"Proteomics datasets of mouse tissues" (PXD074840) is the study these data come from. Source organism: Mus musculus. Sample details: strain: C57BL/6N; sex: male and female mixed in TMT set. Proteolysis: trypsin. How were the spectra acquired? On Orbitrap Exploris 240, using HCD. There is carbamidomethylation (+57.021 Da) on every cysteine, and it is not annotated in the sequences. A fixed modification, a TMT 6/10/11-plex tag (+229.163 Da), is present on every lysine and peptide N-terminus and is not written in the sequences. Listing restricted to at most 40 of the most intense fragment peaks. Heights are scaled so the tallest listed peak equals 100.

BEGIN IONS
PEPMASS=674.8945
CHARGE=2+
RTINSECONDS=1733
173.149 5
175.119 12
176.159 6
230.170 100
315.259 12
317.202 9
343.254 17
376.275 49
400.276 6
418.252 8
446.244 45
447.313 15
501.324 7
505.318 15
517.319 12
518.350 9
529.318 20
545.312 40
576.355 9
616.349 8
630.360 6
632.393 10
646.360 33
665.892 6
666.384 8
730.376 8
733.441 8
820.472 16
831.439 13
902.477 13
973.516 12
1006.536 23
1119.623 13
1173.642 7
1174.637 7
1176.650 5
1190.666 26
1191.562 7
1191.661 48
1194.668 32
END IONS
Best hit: LGESTNAAK
Match confidence: 0.99
Modified residues: only the fixed ones
Calculated mass: 1347.7764 Da
Precursor error: -1.4 ppm
Bonds covered: 8 of 8
Protein match: Sideroflexin-1 (Sfxn1, Q99JR1)
Position in protein: 215-223
Organism: Mus musculus
Residues the ladder does not order: none
Annotated peaks: 230.170 whole tag, 315.259 a1, 343.254 b1, 376.275 y1, 400.276 b2, 447.313 y2, 501.324 a3, 518.350 y3, 529.318 b3, 616.349 b4, 632.393 y4, 665.892 precursor-H2O(2+), 666.384 precursor-NH3(2+), 733.441 y5, 820.472 y6, 831.439 b6, 902.477 b7, 973.516 b8, 1006.536 y8